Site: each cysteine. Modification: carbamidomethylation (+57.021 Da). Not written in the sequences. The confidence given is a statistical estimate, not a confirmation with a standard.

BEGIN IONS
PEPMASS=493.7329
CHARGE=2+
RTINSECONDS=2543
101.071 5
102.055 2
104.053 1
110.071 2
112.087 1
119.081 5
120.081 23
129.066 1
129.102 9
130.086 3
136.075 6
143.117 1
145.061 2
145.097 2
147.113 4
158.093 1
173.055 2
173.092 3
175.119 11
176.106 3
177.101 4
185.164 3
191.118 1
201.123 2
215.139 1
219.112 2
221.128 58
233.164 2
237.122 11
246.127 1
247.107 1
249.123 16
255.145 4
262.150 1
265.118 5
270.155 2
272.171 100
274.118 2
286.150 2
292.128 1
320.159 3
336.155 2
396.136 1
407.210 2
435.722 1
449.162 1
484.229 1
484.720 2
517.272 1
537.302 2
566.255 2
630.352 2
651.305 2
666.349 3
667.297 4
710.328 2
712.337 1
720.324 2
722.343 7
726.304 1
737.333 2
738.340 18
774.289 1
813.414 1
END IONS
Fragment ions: no ion series assigned
Rank 1: unassigned

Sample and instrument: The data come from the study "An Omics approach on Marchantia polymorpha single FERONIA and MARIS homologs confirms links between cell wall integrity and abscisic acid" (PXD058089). The sample is from Marchantia polymorpha. The sample: run type: fraction series; material: thallus with rhizoids; pooled conditions: Tak-1, Tak-2, Mpfer-1, Mpmri-1; extract: strong cation exchange fractionation; fraction: SCX fraction 7. Digestion protease: trypsin. Acquisition: HCD on Q Exactive Plus.